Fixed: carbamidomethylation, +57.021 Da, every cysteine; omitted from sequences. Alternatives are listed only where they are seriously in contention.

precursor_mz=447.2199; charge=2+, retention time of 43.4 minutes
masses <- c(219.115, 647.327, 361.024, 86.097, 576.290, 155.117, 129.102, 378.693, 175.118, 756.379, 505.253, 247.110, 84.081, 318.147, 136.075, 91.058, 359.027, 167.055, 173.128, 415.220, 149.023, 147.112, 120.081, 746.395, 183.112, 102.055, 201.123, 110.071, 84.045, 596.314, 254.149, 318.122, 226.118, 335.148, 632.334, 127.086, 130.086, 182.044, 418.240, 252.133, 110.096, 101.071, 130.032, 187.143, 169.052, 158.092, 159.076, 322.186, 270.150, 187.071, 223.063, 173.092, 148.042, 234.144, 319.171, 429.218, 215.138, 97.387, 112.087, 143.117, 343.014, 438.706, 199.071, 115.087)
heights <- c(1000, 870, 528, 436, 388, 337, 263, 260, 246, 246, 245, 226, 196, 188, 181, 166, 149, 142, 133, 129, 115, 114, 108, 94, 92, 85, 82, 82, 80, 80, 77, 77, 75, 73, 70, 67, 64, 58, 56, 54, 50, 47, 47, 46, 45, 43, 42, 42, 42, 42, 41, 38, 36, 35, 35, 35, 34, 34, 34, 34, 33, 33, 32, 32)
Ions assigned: 175.118 (y1 +R); 335.148 (y2 +C); 505.253 (y4 +GI); 576.290 (y5 +A); 647.327 (y6 +A); 746.395 (y7 +V); 247.110 (b2 +M[+15.9949]V); 318.147 (b3 +A); 158.092 (y1-NH3); 318.122 (y2-NH3); 183.112 (b2-CH4SO); 254.149 (b3-CH4SO); 219.115 (a2); 415.220 (parent-CH4SO(2+)); 438.706 (parent-NH3(2+)); 86.097 (L/I immonium); 112.087 (R-NH3 immonium)
ID: M[+15.9949]VAAGICR (0.99)
Mods: oxidation on M1
Calculated monoisotopic mass: 892.4259 Da
Mass error: -0.7 ppm
Matched intensity: 48%
Protein's organism: Homo sapiens
Neutral mass: 892.425 Da
Order not fixed by the main ion series: G5-I6

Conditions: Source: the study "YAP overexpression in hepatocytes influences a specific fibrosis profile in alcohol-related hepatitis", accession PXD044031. Sample organism: Homo sapiens. The sample was digested using trypsin. Data were collected with HCD fragmentation on Q Exactive Plus.